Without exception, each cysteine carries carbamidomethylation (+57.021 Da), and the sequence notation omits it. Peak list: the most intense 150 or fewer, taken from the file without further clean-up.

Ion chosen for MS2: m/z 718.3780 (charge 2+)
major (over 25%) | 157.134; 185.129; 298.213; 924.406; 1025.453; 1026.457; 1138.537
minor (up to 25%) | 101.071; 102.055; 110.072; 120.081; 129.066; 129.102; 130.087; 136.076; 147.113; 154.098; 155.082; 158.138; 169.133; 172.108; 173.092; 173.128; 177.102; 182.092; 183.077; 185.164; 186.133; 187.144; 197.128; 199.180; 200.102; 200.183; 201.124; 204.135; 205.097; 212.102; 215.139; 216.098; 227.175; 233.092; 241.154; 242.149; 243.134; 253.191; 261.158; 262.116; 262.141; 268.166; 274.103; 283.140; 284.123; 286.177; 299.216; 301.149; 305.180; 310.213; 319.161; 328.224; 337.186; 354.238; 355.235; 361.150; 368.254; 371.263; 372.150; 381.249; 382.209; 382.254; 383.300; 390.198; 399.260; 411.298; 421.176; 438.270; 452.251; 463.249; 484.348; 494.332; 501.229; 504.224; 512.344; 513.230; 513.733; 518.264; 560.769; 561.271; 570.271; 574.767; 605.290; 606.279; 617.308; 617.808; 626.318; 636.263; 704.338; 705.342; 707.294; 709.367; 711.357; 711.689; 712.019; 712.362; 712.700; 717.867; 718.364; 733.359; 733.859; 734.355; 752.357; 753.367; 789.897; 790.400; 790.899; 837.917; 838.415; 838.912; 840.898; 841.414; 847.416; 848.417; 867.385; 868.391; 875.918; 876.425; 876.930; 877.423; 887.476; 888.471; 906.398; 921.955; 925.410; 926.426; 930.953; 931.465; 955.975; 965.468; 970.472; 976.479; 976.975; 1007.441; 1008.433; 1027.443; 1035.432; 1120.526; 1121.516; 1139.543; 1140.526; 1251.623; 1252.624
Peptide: ALLLTGDFSQAGN[+0.9840]K
Assignment confidence: very strong
Theoretical neutral mass: 1434.7355 Da | Precursor mass error: +4.2 ppm | Matched intensity: 75% | Cleavages seen: 11 of 13 | Protein: Large ribosomal subunit protein mL46 (MRPL46, Q9H2W6) | Protein's organism: Homo sapiens | Measured neutral mass: 1434.741 Da | Order not shown by the fragments: A1-L2, S9-Q10
Fragment annotation: 147.11 = y1+ +K; 262.14 = y2+ +N[+0.9840]; 319.16 = y3+ +G; 390.20 = y4+ +A; 605.29 = y6+ +SQ; 752.36 = y7+ +F; 867.39 = y8+ +D; 924.41 = y9+ +G; 1025.45 = y10+ +T; 513.23 = y10++; 1138.54 = y11+ +L; 1251.62 = y12+ +L; 626.32 = y12++; 185.13 = b2+ +AL; 298.21 = b3+ +L; 411.30 = b4+ +L; 512.34 = b5+ +T; 129.10 = y1-H2O+; 130.09 = y1-NH3+; 301.15 = y3-H2O+; 501.23 = y5-NH3+; 906.40 = y9-H2O+; 1007.44 = y10-H2O+; 504.22 = y10-H2O++; 1120.53 = y11-H2O+; 1121.52 = y11-NH3+; 560.77 = y11-H2O++; 617.31 = y12-H2O++; 494.33 = b5-H2O+; 157.13 = a2+; 383.30 = a4+; 484.35 = a5+; 709.37 = precursor-H2O++; 129.07 = internal AG; 172.11 = internal QA-CO; 187.14 = internal LT-CO; 197.13 = internal LT-H2O; 199.18 = internal LL-CO; 200.10 = internal QA; 215.14 = internal LT; 216.10 = internal SQ; 227.18 = internal LL; 274.10 = internal TGD; 310.21 = internal LLT-H2O; 328.22 = internal LLT; 372.15 = internal QAGN[+0.9840]; 101.07 = imm Q; 120.08 = imm F; 158.14 = a2+ isotope; 186.13 = b2+ isotope; 200.18 = internal LL-CO isotope; 299.22 = b3+ isotope; 513.73 = y10++ isotope; 561.27 = y11-H2O++ isotope; 617.81 = y12-H2O++ isotope; 753.37 = y7+ isotope; 868.39 = y8+ isotope; 925.41 = y9+ isotope; 1026.46 = y10+ isotope; 1139.54 = y11+ isotope; 1252.62 = y12+ isotope

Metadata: Species of origin: Homo sapiens. Sample details: material: colorectal tissue, microdissected cells (FFPE); clinical group: adenoma. Cleaved with trypsin. The data were collected using HCD fragmentation.